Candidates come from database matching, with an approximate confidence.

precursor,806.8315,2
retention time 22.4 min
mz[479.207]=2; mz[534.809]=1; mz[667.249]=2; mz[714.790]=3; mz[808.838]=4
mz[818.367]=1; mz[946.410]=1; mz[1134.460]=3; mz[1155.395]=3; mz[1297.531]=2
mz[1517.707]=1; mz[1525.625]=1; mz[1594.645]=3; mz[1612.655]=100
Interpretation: SPMYGMEDEDPSVR
Confidence: high
Competing matches: none in contention
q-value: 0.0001 | Protein match: Mitochondrial carrier (PDIGIT_LOCUS3099, A0A9W4XRH3) | Location: 433-446 | Observed mass: 1611.648 Da | Order not fixed by the main ion series: G5-M6, E7-D10, P11-R14
Assignments:
667.249 → b6
714.790 → y12^2
946.410 → y8
1134.460 → y10
1155.395 → b10
1297.531 → y11
1525.625 → y13
1612.655 → parent

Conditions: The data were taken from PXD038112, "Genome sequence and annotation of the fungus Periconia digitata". Organism(s): Periconia digitata. Sample conditions: strain: Y3 (CNCM I-4278); material: mycelium. Protease used: trypsin. Data acquired on timsTOF Pro.